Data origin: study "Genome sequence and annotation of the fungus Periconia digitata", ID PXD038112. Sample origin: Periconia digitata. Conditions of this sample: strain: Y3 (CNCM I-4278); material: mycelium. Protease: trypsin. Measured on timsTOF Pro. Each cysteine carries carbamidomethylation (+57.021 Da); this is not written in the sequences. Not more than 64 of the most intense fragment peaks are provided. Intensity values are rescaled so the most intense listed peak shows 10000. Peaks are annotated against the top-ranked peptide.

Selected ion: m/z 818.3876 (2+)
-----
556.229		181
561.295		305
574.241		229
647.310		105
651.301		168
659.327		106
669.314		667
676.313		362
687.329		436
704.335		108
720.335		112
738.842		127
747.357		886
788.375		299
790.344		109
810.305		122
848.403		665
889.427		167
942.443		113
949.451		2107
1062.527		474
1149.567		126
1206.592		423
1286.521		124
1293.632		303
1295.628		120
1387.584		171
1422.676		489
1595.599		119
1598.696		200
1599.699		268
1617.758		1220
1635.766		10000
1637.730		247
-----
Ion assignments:
mz,ion
561.30,y5+
676.31,y6+ +D
747.36,y7+ +A
848.40,y8+ +T
949.45,y9+ +T
1062.53,y10+ +I
1149.57,y11+ +S
1206.59,y12+ +G
1293.63,y13+ +S
647.31,y13++
1422.68,y14+ +E
574.24,b7+
687.33,b8+ +I
788.38,b9+ +T
889.43,b10+ +T
738.84,y15-NH3++
556.23,b7-H2O+
669.31,b8-H2O+
942.44,b11-H2O+
659.33,a8+
1635.77,precursor+
Rank 1: AAAESGSITTADGTVER
How sure: 0.99
Competing matches: none
Modified residues: none; Formula: C65H110N20O29; Precursor mass error: -8.6 ppm; Share of listed intensity explained: 86%; Bond coverage: 10 of 16; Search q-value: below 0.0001; Precursor neutral mass: 1634.761 Da